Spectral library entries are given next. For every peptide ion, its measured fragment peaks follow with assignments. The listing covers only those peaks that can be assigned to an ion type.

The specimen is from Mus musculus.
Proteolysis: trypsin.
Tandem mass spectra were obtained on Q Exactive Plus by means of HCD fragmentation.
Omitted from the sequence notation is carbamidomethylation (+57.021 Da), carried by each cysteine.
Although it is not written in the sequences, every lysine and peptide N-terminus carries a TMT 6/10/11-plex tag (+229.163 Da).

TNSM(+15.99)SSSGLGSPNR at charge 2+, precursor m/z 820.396
788.396 1000 prec-CH4SO 2+
230.169 141 intact tag
369.187 114 y3-NH3
175.118 74 y1
504.296 68 a3
331.217 67 b1
386.213 57 y3
303.221 49 a1
961.467 44 y10
1245.579 42 y13-CH4SO
445.259 42 b2
874.434 41 y9
1190.579 36 b11-CH4SO
933.443 32 b8-CH4SO
532.291 31 b3
1131.533 29 y12-CH4SO
700.371 28 y7
530.266 26 y5
272.135 26 y2-NH3
1046.528 24 b9-CH4SO
417.263 24 a2
1044.504 23 y11-CH4SO
158.092 23 y1-NH3
1103.542 22 b10-CH4SO
615.328 22 b4-CH4SO
456.218 22 y4-NH3
787.400 20 y8
811.887 19 prec-NH3 2+
702.359 17 b5-CH4SO
811.390 15 prec-H2O 2+
876.420 13 b7-CH4SO
473.246 13 y4
112.087 11 immonium R-NH3
Estimated confidence: near certain, 99%

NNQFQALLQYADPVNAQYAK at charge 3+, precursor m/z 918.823
932.473 1000 b6
376.274 772 y1
230.169 734 intact tag
447.311 710 y2
610.373 701 y3
586.312 647 b3
1045.557 602 b7
861.437 527 b5
1119.630 487 y8
120.080 480 immonium F
169.133 406 internal-PV-CO
136.075 399 immonium Y
733.379 369 b4
738.431 348 y4
923.509 335 y6
242.149 323 internal-LQ
809.467 295 y5
311.170 292 internal-PVN
1158.642 275 b8
197.128 243 internal-PV
382.206 215 internal-PVNA
101.071 211 immonium Q
276.133 168 internal-QF
458.254 142 b2
1234.657 142 y9
1286.697 134 b9
721.405 126 y4-NH3
292.128 115 internal-QY
904.479 107 a6
314.145 100 internal-NAQ
186.086 99 internal-NA
264.133 96 internal-QY-CO
200.102 91 internal-QA
344.211 87 b1
1017.560 86 a7
705.384 86 a4
558.316 85 a3
833.442 85 a5
363.164 81 internal-QYA
1305.691 74 y10
312.153 74 internal-DPV
510.264 73 internal-PVNAQ
350.133 72 internal-YAD
906.482 71 y6-NH3
915.450 71 b6-NH3
158.092 68 internal-NA-CO
185.128 67 internal-AL
Estimated confidence: near certain, 99%

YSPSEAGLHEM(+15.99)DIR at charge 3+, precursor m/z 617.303
288.202 1000 y2
110.071 548 immonium H
175.119 359 y1
230.170 338 intact tag
136.075 293 immonium Y
480.264 225 b2
921.447 205 b7
793.390 172 b5
752.367 124 y6-CH4SO
615.309 112 y5-CH4SO
393.232 108 b1
1034.532 104 b8
102.055 82 immonium E
267.108 78 internal-HE
664.347 73 b4
376.687 71 y6-CH4SO 2+
271.175 70 y2-NH3
864.428 69 b6
486.266 62 y4-CH4SO
1006.539 58 a8
646.336 58 b4-H2O
158.092 54 y1-NH3
239.113 45 internal-HE-CO
765.396 45 a5
596.302 43 prec-CH4SO 3+ isotope
365.238 42 a1
249.098 38 internal-HE-H2O
679.305 38 y5
408.686 37 y6 2+
529.169 36 internal-HEM(+15.99)D
650.820 33 b10 2+
816.366 33 y6
452.269 33 a2
112.087 33 immonium R-NH3
595.970 31 prec-CH4SO 3+
993.511 31 y9-CH4SO
550.264 29 y4
251.150 27 internal-LH
Estimated confidence: near certain, 99%